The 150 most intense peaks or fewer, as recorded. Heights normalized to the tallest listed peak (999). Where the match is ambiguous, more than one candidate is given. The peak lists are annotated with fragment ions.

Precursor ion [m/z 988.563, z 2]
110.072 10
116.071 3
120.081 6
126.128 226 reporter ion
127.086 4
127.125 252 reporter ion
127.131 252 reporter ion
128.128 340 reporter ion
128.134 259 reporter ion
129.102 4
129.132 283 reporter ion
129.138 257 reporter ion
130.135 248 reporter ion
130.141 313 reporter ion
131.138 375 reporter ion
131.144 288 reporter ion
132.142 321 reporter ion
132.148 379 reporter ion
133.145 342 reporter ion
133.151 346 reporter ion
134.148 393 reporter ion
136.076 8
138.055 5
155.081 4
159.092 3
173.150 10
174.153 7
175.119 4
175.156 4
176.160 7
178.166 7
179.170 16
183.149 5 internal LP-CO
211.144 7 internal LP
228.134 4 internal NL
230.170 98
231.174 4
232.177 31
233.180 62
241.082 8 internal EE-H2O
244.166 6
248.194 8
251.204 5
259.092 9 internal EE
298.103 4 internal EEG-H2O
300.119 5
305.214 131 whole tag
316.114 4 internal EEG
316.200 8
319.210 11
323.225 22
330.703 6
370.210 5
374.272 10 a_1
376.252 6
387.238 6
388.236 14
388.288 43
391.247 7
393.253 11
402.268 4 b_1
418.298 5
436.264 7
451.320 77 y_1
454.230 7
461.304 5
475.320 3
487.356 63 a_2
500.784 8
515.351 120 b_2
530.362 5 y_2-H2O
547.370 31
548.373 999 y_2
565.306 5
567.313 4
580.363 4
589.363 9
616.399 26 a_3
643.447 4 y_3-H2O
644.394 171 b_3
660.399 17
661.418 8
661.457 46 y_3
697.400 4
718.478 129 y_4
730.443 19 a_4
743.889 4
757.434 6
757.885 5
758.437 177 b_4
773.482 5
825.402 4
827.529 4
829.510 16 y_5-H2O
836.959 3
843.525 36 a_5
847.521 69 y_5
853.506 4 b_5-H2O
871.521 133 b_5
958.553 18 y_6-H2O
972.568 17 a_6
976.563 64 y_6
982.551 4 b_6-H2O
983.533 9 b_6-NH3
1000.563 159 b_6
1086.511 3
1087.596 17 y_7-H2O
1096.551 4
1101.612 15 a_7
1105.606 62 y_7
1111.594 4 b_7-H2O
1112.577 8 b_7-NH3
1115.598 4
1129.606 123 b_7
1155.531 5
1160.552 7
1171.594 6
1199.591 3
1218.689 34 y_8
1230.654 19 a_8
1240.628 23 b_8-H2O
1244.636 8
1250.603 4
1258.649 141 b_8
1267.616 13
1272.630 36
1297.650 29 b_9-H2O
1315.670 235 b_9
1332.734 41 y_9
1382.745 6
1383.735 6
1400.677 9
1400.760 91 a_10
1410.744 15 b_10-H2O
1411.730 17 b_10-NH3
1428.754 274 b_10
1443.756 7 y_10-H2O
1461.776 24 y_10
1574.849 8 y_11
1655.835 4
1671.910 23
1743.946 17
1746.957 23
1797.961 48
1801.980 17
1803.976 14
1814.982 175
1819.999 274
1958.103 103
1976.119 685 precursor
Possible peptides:
  (+304.21)-PLENLEEEGLPK(+304.21) [0.99]
PTMs: a TMTpro tag on the N-terminus and a TMTpro tag on K12; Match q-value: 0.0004; Observed mass: 1975.111 Da; Residues the ladder does not order: none

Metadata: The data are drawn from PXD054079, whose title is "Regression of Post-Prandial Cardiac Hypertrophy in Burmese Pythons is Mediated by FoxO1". The sample analysed here came from Python bivittatus. Conditions of this sample: material: heart ventricle tissue; mixed: pooled feeding timepoints (TMT multiplex). Proteolytic enzyme: trypsin. Acquired on Q Exactive HF-X. Fragment m/z values are singly charged equivalents where a charge could be assigned, and as recorded otherwise.